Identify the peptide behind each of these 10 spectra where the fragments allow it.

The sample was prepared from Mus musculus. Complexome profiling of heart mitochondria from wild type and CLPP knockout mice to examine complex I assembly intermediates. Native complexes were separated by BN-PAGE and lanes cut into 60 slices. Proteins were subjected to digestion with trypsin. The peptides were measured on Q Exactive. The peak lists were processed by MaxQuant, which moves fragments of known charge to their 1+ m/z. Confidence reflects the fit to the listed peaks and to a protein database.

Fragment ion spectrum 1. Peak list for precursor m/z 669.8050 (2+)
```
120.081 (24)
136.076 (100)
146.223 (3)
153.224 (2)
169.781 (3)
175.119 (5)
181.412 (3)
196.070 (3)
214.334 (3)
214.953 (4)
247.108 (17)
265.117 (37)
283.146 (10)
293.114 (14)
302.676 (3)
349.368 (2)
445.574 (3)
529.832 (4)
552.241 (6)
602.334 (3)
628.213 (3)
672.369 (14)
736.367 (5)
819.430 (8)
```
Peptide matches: {"EYYFAITM(ox)ER": "probable"}
Calculated monoisotopic mass: 1337.5962 Da
Protein: Succinate--CoA ligase [ADP-forming] subunit beta, mitochondrial (Sucla2, Q9Z2I9)
Observed mass: 1337.595 Da
Peak identities:
120.081 → imm(F)
136.076 → imm(Y)
175.119 → y1
265.117 → a2
293.114 → b2
552.241 → y4
672.369 → y6-CH4SO
736.367 → y6

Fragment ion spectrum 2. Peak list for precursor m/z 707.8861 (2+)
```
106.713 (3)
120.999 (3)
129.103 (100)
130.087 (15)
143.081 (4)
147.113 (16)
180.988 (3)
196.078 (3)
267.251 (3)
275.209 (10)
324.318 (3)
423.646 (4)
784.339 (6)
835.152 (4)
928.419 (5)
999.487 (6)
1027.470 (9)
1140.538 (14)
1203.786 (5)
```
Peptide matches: {"AAADQDREAVLKK": "probable"}
Calculated monoisotopic mass: 1413.7576 Da
Protein: Atypical kinase COQ8A, mitochondrial (Coq8a, Q60936)
Observed mass: 1413.758 Da
Peak identities:
129.103 → y1-H2O
130.087 → y1-NH3
143.081 → b2
147.113 → y1
275.209 → y2
928.419 → b9
999.487 → a10
1027.470 → b10

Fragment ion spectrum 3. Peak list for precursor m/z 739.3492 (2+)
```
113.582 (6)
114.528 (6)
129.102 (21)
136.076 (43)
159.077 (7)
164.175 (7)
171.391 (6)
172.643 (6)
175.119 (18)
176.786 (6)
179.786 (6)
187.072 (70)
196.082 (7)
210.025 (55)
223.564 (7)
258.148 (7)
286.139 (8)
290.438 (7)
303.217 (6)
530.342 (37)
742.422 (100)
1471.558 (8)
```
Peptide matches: {"GEVYDGDPDKVQR": "probable"}
Calculated monoisotopic mass: 1476.6845 Da
Protein: Mitochondrial import inner membrane translocase subunit TIM44 (Timm44, O35857)
Observed mass: 1476.684 Da
Peak identities:
136.076 → imm(Y)
159.077 → a2
175.119 → y1
187.072 → b2
258.148 → a3
286.139 → b3
530.342 → y4
742.422 → y6

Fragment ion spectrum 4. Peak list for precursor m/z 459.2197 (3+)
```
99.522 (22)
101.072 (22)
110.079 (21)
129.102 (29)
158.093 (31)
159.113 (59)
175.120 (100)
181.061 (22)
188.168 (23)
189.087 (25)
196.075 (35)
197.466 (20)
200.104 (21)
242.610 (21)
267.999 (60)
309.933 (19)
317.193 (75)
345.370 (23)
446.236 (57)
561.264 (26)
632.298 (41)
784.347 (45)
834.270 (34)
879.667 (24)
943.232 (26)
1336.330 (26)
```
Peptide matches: {"AQSELSGAADEAAR": "probable"}
Calculated monoisotopic mass: 1374.6375 Da
Protein: ATP synthase F(1) complex subunit delta, mitochondrial (Atp5f1d, Q9D3D9)
Observed mass: 1374.637 Da
Peak identities:
101.072 → imm(Q)
158.093 → y1-NH3
175.120 → y1
200.104 → b2
317.193 → y3
446.236 → y4
561.264 → y5
632.298 → y6

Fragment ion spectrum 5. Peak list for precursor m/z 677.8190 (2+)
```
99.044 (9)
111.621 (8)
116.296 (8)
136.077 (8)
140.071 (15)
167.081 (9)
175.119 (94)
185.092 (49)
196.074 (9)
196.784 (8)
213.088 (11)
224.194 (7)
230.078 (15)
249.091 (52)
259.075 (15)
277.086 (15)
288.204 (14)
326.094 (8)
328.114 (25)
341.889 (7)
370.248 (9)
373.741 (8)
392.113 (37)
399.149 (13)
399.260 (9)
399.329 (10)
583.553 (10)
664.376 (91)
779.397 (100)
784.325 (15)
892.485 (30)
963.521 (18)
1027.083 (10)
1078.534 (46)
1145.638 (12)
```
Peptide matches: {"M(ox)EDALDNYVIR": "confident"}
Calculated monoisotopic mass: 1353.6235 Da
Protein: Propionyl-CoA carboxylase alpha chain, mitochondrial (Pcca, Q91ZA3)
Observed mass: 1353.623 Da
Peak identities:
136.077 → imm(Y)
175.119 → y1
213.088 → b2-CH4SO
230.078 → DN internal
249.091 → a2
259.075 → b2-H2O
277.086 → b2
288.204 → y2
328.114 → b3-CH4SO
370.248 → y3-NH3
392.113 → b3
399.149 → b4-CH4SO
664.376 → y5
779.397 → y6
892.485 → y7
963.521 → y8
1078.534 → y9

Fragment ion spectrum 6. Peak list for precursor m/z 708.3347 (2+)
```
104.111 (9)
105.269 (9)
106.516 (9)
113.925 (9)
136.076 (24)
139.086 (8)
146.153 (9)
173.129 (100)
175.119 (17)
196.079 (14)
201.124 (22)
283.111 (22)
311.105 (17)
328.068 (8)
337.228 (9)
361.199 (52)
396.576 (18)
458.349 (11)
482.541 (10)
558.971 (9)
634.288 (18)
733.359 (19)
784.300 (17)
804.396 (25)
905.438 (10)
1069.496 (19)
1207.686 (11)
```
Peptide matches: {"TVM(ox)YTAVGSEWR": "confident"}
Calculated monoisotopic mass: 1414.6551 Da
Protein: Mitochondrial chaperone BCS1 (Bcs1l, Q9CZP5)
Observed mass: 1414.655 Da
Peak identities:
136.076 → imm(Y)
173.129 → a2
175.119 → y1
201.124 → b2
283.111 → M(ox)Y-CO internal
311.105 → M(ox)Y internal
361.199 → y2
634.288 → y5
733.359 → y6
804.396 → y7
905.438 → y8

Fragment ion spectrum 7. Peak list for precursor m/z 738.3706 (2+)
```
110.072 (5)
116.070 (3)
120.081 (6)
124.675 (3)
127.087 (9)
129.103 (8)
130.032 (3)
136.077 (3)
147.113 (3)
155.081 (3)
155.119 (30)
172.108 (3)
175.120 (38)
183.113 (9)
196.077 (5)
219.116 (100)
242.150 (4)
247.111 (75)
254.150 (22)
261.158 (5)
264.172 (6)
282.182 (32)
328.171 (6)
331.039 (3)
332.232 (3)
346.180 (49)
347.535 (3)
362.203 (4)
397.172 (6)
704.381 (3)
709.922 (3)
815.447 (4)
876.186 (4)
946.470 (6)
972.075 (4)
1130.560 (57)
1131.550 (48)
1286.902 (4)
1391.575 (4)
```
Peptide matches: {"M(ox)VVPSMANQVIDR": "probable"}
Calculated monoisotopic mass: 1474.7272 Da
Protein: Acyl-Coenzyme A dehydrogenase family, member 12 (Acad12, D3Z7X0)
Observed mass: 1474.727 Da
Peak identities:
175.120 → y1
183.113 → b2-CH4SO
219.116 → a2
247.111 → b2
282.182 → b3-CH4SO
328.171 → b3-H2O
346.180 → b3
815.447 → y7
946.470 → y8
1130.560 → y10

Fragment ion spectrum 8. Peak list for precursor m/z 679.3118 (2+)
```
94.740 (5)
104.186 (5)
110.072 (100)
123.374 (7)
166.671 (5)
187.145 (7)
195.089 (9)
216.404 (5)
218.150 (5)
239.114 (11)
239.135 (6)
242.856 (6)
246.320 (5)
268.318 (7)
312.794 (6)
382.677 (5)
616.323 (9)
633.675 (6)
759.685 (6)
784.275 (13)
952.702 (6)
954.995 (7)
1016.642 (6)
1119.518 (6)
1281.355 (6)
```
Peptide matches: {"HTSETADALC(cam)PR": "possible"}
Observed mass: 1356.609 Da
Peak identities:
110.072 → imm(H)
239.114 → b2
616.323 → y5
1119.518 → y10

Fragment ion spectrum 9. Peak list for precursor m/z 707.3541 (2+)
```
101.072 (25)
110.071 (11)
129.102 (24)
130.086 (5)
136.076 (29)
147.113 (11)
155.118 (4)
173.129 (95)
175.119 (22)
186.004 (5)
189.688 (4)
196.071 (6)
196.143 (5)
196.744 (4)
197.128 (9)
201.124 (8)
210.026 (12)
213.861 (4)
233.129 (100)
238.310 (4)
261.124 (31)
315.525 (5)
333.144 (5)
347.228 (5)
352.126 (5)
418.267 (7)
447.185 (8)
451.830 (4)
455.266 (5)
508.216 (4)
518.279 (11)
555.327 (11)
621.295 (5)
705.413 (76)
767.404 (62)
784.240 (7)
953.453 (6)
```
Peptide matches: {"TVPYADPDHASLK": "confident"}
Calculated monoisotopic mass: 1412.6936 Da
Protein: Presequence protease, mitochondrial (Pitrm1, Q8K411)
Observed mass: 1412.694 Da
Peak identities:
110.071 → imm(H)
129.102 → y1-H2O
130.086 → y1-NH3
136.076 → imm(Y)
147.113 → y1
173.129 → a2
201.124 → b2
347.228 → y3
418.267 → y4
447.185 → PYAD internal
508.216 → PDHAS internal
555.327 → y5
767.404 → y7

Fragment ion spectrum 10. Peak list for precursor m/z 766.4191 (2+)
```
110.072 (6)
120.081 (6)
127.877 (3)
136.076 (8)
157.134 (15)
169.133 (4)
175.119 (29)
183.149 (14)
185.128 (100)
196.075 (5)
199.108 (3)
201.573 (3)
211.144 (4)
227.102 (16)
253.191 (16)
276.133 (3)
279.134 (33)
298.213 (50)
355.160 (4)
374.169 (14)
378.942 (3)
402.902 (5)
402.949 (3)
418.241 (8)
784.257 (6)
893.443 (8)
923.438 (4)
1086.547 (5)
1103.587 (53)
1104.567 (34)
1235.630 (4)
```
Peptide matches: {"IALMPLFQAEKDR": "confident"}
Calculated monoisotopic mass: 1530.8228 Da
Protein: NADH dehydrogenase [ubiquinone] 1 alpha subcomplex subunit 13 (Ndufa13, Q9ERS2)
Observed mass: 1530.824 Da
Peak identities:
120.081 → imm(F)
157.134 → a2
175.119 → y1
183.149 → PL-CO internal
185.128 → b2
211.144 → PL internal
276.133 → FQ internal
298.213 → b3
418.241 → y3
893.443 → y7
1103.587 → y9